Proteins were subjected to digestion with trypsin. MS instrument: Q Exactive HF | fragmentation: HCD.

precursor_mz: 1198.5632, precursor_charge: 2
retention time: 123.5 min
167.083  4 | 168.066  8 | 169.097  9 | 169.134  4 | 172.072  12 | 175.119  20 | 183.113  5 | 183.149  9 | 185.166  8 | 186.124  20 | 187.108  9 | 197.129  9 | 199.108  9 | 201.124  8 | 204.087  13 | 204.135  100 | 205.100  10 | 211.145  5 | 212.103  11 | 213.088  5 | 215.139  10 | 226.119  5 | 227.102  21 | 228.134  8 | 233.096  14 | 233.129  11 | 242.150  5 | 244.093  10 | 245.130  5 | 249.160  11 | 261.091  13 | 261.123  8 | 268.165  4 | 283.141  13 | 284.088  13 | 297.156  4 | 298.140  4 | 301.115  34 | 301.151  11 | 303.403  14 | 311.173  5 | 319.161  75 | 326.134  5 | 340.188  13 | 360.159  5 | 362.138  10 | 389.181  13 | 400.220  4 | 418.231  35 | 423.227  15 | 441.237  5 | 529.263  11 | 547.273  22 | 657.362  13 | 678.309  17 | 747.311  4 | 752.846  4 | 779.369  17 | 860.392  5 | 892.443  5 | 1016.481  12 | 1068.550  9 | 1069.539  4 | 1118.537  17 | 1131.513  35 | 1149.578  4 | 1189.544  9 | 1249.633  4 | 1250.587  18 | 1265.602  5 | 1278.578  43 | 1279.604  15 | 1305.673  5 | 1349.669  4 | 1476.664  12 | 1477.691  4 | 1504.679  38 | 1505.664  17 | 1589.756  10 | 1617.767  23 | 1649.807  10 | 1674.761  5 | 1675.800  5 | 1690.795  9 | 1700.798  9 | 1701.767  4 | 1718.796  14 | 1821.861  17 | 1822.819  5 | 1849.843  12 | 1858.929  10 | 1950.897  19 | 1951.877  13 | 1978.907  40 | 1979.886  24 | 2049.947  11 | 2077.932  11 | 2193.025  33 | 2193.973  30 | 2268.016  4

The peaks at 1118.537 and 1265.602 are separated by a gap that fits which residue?
Gap 147.065: phenylalanine (F), residue mass 147.068.

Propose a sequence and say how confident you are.
GNEMSEVLRDFPELTMEVDGK
Est. probability: 99%

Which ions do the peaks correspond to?
b2 = 172.072, y2-H2O = 186.124, y2-NH3 = 187.108, internal LT-H2O = 197.129, internal PE-CO = 199.108, y2 = 204.135, internal TM-CO = 205.100, internal LT = 215.139, internal PE = 227.102, internal TM = 233.096, internal NE = 244.093, internal FP = 245.130, internal EM = 261.091, b3-NH3 = 284.088, b3 = 301.115, y3-H2O = 301.151, y3 = 319.161, internal PEL = 340.188, internal DFP = 360.159, internal TME = 362.138, y4-H2O = 400.220, y4 = 418.231, internal PELT = 441.237, y5-H2O = 529.263, y5 = 547.273, y6 = 678.309, b7 = 747.311, b13++ = 752.846, y7 = 779.369, b8 = 860.392, y8 = 892.443, b9 = 1016.481, y10 = 1118.537, b10 = 1131.513, parent-H2O++ = 1189.544, a11 = 1250.587, y11 = 1265.602, b11 = 1278.578, b13 = 1504.679, a14 = 1589.756, b14 = 1617.767, y14 = 1649.807, b15-H2O = 1700.798, b15-NH3 = 1701.767, b15 = 1718.796, a16 = 1821.861, b16 = 1849.843, a17 = 1950.897, b17 = 1978.907, b18 = 2077.932, b19 = 2193.025

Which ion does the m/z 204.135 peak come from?
The signal at m/z 204.135 is annotated y2: the last 2 residues (GK), charge 1+.

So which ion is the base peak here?
m/z: 204.135 | Ion: y2 | Description: the last 2 residues (GK), charge 1+

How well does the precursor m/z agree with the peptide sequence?
With a calculated m/z of 1198.5591, the error comes to +3.5 ppm.